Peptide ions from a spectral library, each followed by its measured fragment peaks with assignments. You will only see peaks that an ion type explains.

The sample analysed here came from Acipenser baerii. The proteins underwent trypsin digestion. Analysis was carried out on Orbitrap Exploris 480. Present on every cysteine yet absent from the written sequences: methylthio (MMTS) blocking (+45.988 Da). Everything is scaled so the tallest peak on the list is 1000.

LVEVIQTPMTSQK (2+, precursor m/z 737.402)
-----
{129.101, 88} (y1-H2O)
{147.110, 88} (y1)
{185.164, 717} (a2)
{213.158, 629} (b2)
{324.192, 52} (b3-H2O)
{328.188, 93} (VEV internal)
{342.202, 679} (b3)
{362.200, 124} (y3)
{463.250, 152} (y4)
{545.238, 58} (PMTSQ internal)
{594.290, 56} (y5)
{673.337, 80} (y6-H2O)
{691.344, 960} (y6)
{792.392, 553} (y7)
{862.505, 56} (b8-H2O)
{903.425, 426} (y8-NH3)
{920.449, 448} (y8)
{1016.515, 1000} (y9-NH3)
{1033.533, 661} (y9)
{1244.618, 289} (y11-NH3)
{1261.641, 321} (y11)
-----
Probability: 99%

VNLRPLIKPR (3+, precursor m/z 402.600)
-----
{112.087, 25} (immonium R-NH3)
{175.118, 99} (y1)
{197.092, 24} (b2-NH3)
{228.133, 20} (NL internal)
{384.236, 32} (NLR internal)
{400.267, 46} (y3)
{431.783, 21} (y7-NH3^2)
{513.353, 42} (y4)
{723.488, 135} (y6)
{879.586, 39} (y7)
{992.675, 233} (y8)
{1089.696, 145} (y9-NH3)
{1106.716, 1000} (y9)
-----
Probability: 99%

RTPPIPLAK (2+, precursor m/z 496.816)
-----
{129.101, 273} (y1-H2O)
{130.086, 153} (y1-NH3)
{201.124, 73} (y2-NH3)
{211.144, 94} (PI internal)
{218.150, 301} (y2)
{230.162, 12} (a2)
{258.154, 41} (b2)
{282.181, 97} (PLA internal)
{308.198, 15} (PPI internal)
{327.214, 49} (a3)
{355.210, 20} (b3)
{424.267, 41} (a4)
{428.284, 258} (y4)
{452.262, 61} (b4)
{537.351, 371} (a5)
{548.321, 26} (b5-NH3)
{565.346, 1000} (b5)
{662.399, 184} (b6)
{735.478, 66} (y7)
{747.491, 286} (a7)
{775.484, 251} (b7)
{818.525, 203} (a8)
{846.520, 192} (b8)
-----
Probability: 99%

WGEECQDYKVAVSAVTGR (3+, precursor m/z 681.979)
-----
{136.075, 337} (immonium Y)
{159.093, 979} (immonium W)
{175.118, 300} (y1)
{333.188, 106} (y3)
{430.246, 207} (y9^2)
{432.256, 141} (y4)
{503.293, 227} (y5)
{590.326, 815} (y6)
{689.388, 573} (y7)
{760.434, 1000} (y8)
{859.497, 670} (y9)
{987.597, 232} (y10)
{1671.789, 205} (y15)
{1800.835, 174} (y16)
{1857.849, 662} (y17)
-----
Probability: 99%